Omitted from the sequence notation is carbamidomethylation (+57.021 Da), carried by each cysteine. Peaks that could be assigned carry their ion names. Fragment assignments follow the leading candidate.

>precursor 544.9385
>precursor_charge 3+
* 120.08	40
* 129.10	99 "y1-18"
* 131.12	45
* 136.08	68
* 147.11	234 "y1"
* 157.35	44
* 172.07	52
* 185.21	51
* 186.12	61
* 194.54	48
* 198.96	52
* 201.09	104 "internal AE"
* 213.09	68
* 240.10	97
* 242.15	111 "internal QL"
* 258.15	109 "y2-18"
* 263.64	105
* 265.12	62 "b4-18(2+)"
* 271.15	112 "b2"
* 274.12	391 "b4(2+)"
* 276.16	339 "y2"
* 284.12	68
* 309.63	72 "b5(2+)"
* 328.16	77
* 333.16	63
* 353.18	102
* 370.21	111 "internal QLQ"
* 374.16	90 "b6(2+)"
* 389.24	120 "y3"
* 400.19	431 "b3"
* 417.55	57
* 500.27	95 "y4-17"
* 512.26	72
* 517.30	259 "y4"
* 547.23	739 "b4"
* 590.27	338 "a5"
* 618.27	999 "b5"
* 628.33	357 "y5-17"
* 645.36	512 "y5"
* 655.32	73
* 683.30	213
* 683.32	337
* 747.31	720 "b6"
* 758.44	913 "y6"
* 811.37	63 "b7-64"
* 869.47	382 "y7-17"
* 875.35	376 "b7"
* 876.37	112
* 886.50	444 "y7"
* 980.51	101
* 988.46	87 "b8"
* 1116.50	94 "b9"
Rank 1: RNEM[+15.9949]AEQLQQLEK
Estimated confidence: 99%
Modifications: oxidation on M4
Chemical formula: C66H113N21O25S
Calculated monoisotopic mass: 1631.7937 Da
Intensity explained: 81%
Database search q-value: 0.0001
Neutral mass: 1631.794 Da

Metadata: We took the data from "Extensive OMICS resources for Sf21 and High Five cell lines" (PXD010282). The study covers Spodoptera frugiperda and Trichoplusia ni. The sample: strain: High Five; material: cells; extract: tryptic peptides, high pH reversed-phase prefractionated; method: MaxQuant Andromeda peak list, HCD FTMS. Proteins were digested with trypsin. Multiply charged fragments may be listed at their singly charged m/z, since the data were charge-deconvoluted.